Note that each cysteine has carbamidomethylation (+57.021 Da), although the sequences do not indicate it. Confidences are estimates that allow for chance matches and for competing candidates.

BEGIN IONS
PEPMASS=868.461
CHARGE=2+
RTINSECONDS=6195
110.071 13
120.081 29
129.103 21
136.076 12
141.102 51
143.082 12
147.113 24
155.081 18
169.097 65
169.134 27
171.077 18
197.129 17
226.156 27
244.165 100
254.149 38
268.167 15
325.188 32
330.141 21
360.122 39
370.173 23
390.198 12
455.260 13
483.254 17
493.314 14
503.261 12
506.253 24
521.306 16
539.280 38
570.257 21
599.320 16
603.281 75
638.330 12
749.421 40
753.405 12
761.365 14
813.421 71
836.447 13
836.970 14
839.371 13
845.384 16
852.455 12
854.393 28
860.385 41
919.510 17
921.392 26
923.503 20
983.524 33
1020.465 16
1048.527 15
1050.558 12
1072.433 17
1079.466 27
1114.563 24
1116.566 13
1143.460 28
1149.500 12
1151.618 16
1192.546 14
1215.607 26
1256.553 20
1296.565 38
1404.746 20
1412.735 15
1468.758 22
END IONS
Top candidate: APVGPVTMGLPLPM(ox)DPK
Certainty: secure
PTMs: oxidation on M14
Calculated monoisotopic mass: 1734.9049 Da
Matched intensity: 56%
Bond coverage: 10 of 16
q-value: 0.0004
Neutral mass: 1734.907 Da
Stretches of unproven order: A1-P2, P5-V6, G9-L10, P11-L12, P13-D15
Assigned peaks: 147.113 [y1], 244.165 [y2], 603.281 [y5], 813.421 [y7], 983.524 [y9], 1114.563 [y10], 1215.607 [y11], 1468.758 [y14], 169.097 [b2], 268.167 [b3], 325.188 [b4], 521.306 [b6], 753.405 [b8], 923.503 [b10], 129.103 [y1-H2O], 226.156 [y2-H2O], 539.280 [y5-CH4SO], 749.421 [y7-CH4SO], 483.254 [y9-H2O 2+], 1151.618 [y11-CH4SO], 141.102 [a2], 493.314 [a6], 254.149 [internal PVG], 360.122 [internal PM(ox)D], 570.257 [internal PLPM(ox)D], 599.320 [internal PVTMGL]

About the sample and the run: Digestion: trypsin. Fragmentation: HCD.